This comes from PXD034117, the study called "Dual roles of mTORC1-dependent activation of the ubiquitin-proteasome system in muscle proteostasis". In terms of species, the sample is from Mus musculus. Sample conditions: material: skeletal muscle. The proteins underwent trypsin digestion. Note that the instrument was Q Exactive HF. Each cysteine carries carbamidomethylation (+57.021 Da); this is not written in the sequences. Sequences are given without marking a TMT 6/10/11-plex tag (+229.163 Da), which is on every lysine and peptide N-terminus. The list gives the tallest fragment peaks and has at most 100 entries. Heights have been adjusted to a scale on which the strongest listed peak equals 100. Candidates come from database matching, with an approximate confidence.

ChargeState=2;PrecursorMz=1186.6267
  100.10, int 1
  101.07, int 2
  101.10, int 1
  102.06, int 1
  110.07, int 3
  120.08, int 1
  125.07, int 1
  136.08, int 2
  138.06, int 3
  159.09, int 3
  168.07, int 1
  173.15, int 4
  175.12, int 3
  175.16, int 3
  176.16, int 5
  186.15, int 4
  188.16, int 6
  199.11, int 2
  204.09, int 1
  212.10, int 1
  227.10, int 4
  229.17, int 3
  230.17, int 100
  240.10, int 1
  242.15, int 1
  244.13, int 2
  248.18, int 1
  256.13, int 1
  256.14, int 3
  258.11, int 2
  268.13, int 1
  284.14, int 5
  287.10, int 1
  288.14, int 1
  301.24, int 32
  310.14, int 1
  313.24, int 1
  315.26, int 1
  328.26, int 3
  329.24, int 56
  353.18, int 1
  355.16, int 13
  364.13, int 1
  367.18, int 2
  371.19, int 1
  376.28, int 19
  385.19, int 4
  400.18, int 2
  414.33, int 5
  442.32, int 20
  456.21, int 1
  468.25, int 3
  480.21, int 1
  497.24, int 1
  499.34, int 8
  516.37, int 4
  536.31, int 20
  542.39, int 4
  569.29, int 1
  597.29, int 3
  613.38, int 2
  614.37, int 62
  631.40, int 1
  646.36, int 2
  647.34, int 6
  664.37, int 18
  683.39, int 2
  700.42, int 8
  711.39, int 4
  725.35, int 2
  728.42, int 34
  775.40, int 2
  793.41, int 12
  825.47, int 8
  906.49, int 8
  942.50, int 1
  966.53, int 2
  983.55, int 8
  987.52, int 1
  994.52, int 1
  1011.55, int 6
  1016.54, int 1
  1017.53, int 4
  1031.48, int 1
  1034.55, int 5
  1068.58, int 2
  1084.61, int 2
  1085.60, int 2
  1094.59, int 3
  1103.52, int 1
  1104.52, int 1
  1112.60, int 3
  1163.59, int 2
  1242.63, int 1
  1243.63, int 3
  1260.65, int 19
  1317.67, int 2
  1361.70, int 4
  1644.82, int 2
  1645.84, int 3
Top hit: VIGDNPWTPEQLEQCK (very strong)
PTMs: only the fixed ones; Formula: C99[13C]8H168N24[15N]2O32S; Theoretical neutral mass: 2371.2248 Da; Intensity explained: 87%; Bond coverage: 15 of 15; Residues the ladder does not order: none
What each peak is: 101.07 is imm. Q, 102.06 is imm. E, 159.09 is imm. W, 199.11 is int(TP), 212.10 is int(NP), 227.10 is int(PE), 230.17 is intact tag, 240.10 is int(EQ-H2O), 242.15 is int(QL), 256.14 is int(PW-CO), 258.11 is int(EQ), 284.14 is int(PW), 287.10 is int(GDN), 288.14 is int(WT), 301.24 is a1, 329.24 is b1, 353.18 is int(EQL-H2O), 355.16 is int(PEQ), 367.18 is int(PWT-H2O), 371.19 is int(EQL), 376.28 is y1, 385.19 is int(PWT), 400.18 is int(IGDN), 414.33 is a2, 442.32 is b2, 456.21 is int(TPEQ), 468.25 is int(PEQL), 499.34 is b3, 536.31 is y2, 597.29 is int(PEQLE), 614.37 is b4, 646.36 is y3-H2O, 647.34 is y3-NH3, 664.37 is y3, 700.42 is a5, 711.39 is b5-NH3, 725.35 is int(PEQLEQ), 728.42 is b5, 775.40 is y4-H2O, 793.41 is y4, 825.47 is b6, 906.49 is y5, 983.55 is a7, 994.52 is b7-NH3, 1011.55 is b7, 1016.54 is y6-H2O, 1017.53 is y6-NH3, 1034.55 is y6, 1084.61 is a8, 1085.60 is a8 isotope, 1094.59 is b8-H2O, 1112.60 is b8, 1163.59 is y7, 1242.63 is y8-H2O, 1243.63 is y8-NH3, 1260.65 is y8, 1361.70 is y9, 1644.82 is y11, 1645.84 is y11 isotope